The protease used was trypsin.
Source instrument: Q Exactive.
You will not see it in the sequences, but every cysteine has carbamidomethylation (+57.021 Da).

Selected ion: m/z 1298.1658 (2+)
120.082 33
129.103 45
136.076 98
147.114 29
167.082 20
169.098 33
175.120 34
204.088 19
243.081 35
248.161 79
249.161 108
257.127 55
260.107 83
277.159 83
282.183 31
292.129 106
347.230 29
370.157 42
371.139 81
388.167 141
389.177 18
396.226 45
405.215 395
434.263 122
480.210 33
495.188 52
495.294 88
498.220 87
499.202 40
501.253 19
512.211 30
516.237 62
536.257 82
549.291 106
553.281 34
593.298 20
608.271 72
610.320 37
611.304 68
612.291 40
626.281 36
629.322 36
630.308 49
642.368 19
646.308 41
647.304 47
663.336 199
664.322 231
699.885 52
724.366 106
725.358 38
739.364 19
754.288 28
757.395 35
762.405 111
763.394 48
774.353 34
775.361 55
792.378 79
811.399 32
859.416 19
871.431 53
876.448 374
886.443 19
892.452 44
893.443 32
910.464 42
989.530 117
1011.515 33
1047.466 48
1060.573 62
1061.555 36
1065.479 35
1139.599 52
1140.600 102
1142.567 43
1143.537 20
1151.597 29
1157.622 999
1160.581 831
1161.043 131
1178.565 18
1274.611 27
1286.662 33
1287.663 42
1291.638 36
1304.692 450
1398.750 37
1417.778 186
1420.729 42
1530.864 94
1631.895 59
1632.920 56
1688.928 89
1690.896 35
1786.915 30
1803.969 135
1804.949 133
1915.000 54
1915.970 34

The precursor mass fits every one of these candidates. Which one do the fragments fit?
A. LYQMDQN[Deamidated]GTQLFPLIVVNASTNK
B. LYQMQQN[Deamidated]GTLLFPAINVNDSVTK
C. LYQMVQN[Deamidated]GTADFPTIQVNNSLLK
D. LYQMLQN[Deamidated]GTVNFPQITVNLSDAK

LYQMQQN[Deamidated]GTLLFPAINVNDSVTK (B).

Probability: 99%
Fragment assignments: 120.082 (immonium F), 129.103 (y1-H2O), 136.076 (immonium Y), 147.114 (y1), 169.098 (PA internal), 248.161 (y2), 249.161 (a2), 257.127 (QQ internal), 260.107 (QM internal), 277.159 (b2), 282.183 (PAI internal), 292.129 (YQ internal), 347.230 (y3), 388.167 (QMQ internal), 396.226 (PAIN internal), 405.215 (b3), 434.263 (y4), 495.294 (PAINV internal), 536.257 (b4), 549.291 (y5), 646.308 (b5-H2O), 663.336 (y6), 664.322 (b5), 762.405 (y7), 775.361 (b6-NH3), 792.378 (b6), 859.416 (y8-NH3), 876.448 (y8), 989.530 (y9), 1047.466 (b9-H2O), 1060.573 (y10), 1065.479 (b9), 1139.599 (y11-H2O), 1140.600 (y11-NH3), 1151.597 (y21-NH3²⁺), 1157.622 (y11), 1178.565 (b10), 1274.611 (b11-NH3), 1287.663 (y12-NH3), 1291.638 (b11), 1304.692 (y12), 1417.778 (y13), 1530.864 (y14), 1631.895 (y15), 1688.928 (y16), 1786.915 (y17-NH3), 1803.969 (y17), 1915.000 (b17-H2O), 1915.970 (b17-NH3)